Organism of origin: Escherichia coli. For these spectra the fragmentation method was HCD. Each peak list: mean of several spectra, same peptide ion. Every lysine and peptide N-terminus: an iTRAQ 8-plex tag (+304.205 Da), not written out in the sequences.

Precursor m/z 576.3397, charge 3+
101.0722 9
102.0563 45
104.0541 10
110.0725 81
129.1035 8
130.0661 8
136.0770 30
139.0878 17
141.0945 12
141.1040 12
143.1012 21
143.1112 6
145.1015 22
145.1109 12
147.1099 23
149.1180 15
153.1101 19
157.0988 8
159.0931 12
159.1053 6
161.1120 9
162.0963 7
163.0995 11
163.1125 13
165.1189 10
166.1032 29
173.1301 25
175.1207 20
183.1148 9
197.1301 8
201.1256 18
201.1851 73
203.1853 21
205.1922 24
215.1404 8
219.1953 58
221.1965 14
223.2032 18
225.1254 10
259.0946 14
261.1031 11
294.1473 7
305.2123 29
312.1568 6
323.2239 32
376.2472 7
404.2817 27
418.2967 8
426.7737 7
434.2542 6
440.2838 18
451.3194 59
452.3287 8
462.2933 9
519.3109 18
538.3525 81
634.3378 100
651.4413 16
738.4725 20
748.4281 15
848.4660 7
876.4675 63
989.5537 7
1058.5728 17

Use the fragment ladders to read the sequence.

Since the precursor at m/z 576.3397 has charge 3+, its neutral mass is 1725.997 Da.

Reading from the C-terminal end, the y series starts at water plus a proton (19.018):
y1 451.3194: +432.3016 = K(+304.21)
y2 538.3525: +87.0331 = S
y3 651.4413: +113.0888 = L/I
y4 738.4725: +87.0312 = S
From the final y ion to the whole peptide (MH+): 988.53 = unidentified residues

b-ion series, N-terminus onward, starting at 1.007 (a proton):
b1 404.2817: +403.2744 = V with the terminal +304.21
b2 519.3109: +115.0292 = D
b3 634.3378: +115.0269 = D
b5 876.4675: +242.1297 = a gap (could be E + L/I, in either order)
b6 989.5537: +113.0862 = L/I

So far the sequence reads VDD{242.1297}LSLSK, with masses in place of the unread parts. Mass does not tell L from I, so L stands for either.

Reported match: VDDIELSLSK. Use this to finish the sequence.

IE weighs 242.127, for the gap of 242.1297.
Its calculated mass is 1725.997 Da, and the precursor gives 1725.997.

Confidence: near certain
Annotated peaks:
102.0563 → Imm-E
305.2123 → tag ion
404.2817 → b1
451.3194 → y1
452.3287 → y1 isotope
519.3109 → b2
538.3525 → y2
634.3378 → b3
651.4413 → y3
738.4725 → y4
848.4660 → a5
876.4675 → b5
989.5537 → b6
1058.5728 → b7-H2O